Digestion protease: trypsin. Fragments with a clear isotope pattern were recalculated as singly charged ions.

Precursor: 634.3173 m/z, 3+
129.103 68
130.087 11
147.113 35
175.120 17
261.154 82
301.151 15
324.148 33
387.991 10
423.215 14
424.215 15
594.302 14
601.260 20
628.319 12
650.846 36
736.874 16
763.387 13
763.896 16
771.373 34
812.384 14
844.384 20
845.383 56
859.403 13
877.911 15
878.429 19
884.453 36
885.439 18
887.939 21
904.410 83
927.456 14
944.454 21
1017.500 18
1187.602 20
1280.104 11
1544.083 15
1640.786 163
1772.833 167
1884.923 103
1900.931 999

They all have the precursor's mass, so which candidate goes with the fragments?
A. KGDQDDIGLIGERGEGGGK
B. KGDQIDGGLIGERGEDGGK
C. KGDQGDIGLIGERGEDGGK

Choose C, KGDQGDIGLIGERGEDGGK.

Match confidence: secure, 99%
Fragment matches:
* 129.103 = y1-H2O
* 130.087 = y1-NH3
* 147.113 = y1
* 261.154 = y3
* 301.151 = b3
* 594.302 = y12++
* 601.260 = b6
* 628.319 = p-H2O+++
* 650.846 = y13++
* 736.874 = y15++
* 763.387 = b15++
* 771.373 = b8
* 812.384 = b16-NH3++
* 877.911 = b18++
* 884.453 = b9
* 904.410 = y9
* 1017.500 = y10
* 1187.602 = y12
* 1640.786 = b16
* 1772.833 = y18
* 1900.931 = p